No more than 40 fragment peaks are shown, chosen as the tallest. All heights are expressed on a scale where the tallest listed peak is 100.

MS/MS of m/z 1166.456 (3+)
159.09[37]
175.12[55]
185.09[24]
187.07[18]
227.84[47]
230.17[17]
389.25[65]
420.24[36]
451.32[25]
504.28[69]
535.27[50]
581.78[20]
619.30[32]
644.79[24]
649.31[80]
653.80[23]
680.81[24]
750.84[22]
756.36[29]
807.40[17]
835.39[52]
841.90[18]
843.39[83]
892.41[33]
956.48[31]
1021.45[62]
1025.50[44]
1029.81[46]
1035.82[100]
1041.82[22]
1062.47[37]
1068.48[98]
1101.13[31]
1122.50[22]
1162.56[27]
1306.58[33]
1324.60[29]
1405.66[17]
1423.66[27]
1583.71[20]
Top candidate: (tmtpro)-DDNWGETTTVVT(ph)GT(ph)S(ph)EHS(ph)ISHDDLTR, fairly high
Modified residues: a TMTpro tag on the N-terminus, phosphorylation on T12, phosphorylation on T14, phosphorylation on S15 and phosphorylation on S18
Molecular formula: C126[13C]7H210N36[15N]2O64P4
Calculated monoisotopic mass: 3496.3472 Da
Bonds covered: 16 of 25
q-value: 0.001
Source protein: Vang-like protein 2 (VANGL2, Q9ULK5)
Peak identities:
175.12	y1
389.25	y3
504.28	y4
619.30	y5
756.36	y6
843.39	y7
956.48	y8
420.24	b1
535.27	b2
649.31	b3
835.39	b4
892.41	b5
1021.45	b6
1122.50	b7
1324.60	b9
1423.66	b10
1025.50	y9-H3PO4
1162.56	y10-H3PO4
581.78	y10-H3PO4²⁺
1306.58	b9-H2O
1405.66	b10-H2O
807.40	a4
187.07	int. GE
159.09	imm. W

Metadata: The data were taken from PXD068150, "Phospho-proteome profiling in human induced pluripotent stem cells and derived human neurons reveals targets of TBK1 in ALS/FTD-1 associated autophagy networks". This one is from Homo sapiens. Enzyme used for proteolysis: trypsin. How were the ions fragmented? By HCD.